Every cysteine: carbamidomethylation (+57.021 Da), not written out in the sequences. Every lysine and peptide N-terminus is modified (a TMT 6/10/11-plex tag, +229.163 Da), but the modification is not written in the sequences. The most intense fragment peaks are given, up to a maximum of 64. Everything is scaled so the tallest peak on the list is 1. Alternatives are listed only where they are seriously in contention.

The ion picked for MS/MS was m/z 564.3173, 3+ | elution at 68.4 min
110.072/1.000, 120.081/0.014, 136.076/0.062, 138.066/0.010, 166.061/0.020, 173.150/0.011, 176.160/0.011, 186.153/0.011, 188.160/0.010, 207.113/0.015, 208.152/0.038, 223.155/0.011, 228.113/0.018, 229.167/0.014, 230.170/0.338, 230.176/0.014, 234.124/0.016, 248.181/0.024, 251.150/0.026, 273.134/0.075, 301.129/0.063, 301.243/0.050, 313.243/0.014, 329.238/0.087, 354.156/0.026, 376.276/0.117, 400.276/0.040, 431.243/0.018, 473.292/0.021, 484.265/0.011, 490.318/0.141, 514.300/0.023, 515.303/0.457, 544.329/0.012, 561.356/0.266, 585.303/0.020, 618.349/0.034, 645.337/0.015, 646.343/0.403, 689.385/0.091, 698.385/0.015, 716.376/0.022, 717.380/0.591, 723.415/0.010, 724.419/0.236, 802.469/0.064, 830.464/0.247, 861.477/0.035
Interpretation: VADMALHYANK
Reliability: 0.99
Matched intensity: 92%
Backbone bonds with an ion: 10 of 10
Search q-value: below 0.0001
Protein: T-complex protein 1 subunit theta (CCT8, P50990)
Protein positions: 297-307
Measured neutral mass: 1689.930 Da
Residues whose order the peaks leave open: none
Labelled peaks: 110.072 [immonium H]; 136.076 [immonium Y]; 223.155 [internal LH-CO]; 230.170 [whole tag]; 251.150 [internal LH]; 273.134 [internal HY-CO]; 301.129 [internal HY]; 301.243 [a(1)]; 329.238 [b(1)]; 376.276 [y(1)]; 400.276 [b(2)]; 431.243 [y(5)^2]; 473.292 [y(2)-NH3]; 484.265 [b(7)^2]; 490.318 [y(2)]; 515.303 [b(3)]; 544.329 [y(3)-NH3]; 561.356 [y(3)]; 618.349 [a(4)]; 646.343 [b(4)]; 689.385 [a(5)]; 717.380 [b(5)]; 724.419 [y(4)]; 802.469 [a(6)]; 830.464 [b(6)]; 861.477 [y(5)]

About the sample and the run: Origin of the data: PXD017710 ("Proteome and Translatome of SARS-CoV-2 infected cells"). The sample was sourced from Homo sapiens. Sample conditions: run type: fraction series; material: cells; fraction: 6. Protease used: trypsin. Spectra were acquired by HCD fragmentation; the instrument was Q Exactive HF.